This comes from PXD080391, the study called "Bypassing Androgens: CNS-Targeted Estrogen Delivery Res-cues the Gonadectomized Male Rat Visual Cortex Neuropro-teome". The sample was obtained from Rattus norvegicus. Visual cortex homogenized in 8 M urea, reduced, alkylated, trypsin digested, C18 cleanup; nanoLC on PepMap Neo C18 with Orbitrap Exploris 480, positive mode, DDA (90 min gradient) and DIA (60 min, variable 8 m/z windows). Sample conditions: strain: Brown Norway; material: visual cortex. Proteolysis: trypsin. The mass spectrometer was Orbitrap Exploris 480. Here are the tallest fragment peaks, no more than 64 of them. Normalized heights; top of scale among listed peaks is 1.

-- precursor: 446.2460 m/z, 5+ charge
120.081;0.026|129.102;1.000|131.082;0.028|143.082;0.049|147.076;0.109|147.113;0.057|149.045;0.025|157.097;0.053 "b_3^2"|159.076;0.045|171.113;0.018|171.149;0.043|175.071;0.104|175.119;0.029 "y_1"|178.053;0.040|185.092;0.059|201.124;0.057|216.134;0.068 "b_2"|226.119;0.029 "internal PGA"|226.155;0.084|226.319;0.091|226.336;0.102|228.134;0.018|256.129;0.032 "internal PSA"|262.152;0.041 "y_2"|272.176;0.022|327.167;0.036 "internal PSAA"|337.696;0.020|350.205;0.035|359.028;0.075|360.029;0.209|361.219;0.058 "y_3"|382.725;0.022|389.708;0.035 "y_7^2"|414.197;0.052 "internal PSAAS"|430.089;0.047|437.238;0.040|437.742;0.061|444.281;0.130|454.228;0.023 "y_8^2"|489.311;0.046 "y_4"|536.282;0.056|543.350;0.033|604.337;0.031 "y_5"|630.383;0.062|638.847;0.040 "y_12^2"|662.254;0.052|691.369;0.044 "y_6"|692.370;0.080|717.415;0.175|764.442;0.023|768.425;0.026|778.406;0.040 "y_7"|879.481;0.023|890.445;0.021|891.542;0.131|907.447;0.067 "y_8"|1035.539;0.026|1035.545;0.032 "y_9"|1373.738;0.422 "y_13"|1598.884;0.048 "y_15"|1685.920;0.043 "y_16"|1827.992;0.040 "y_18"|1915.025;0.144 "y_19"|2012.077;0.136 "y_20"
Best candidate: SKPSAASPKPGALKESSDKVSR 99%
Mods: none | Chemical formula: C94H163N29O33 | Matched intensity: 32% | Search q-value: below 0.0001 | Protein: Microtubule-associated protein 1B (Map1b, P15205) | Position in protein: 2258-2279 | Taxon: Rattus norvegicus | Precursor neutral mass: 2226.194 Da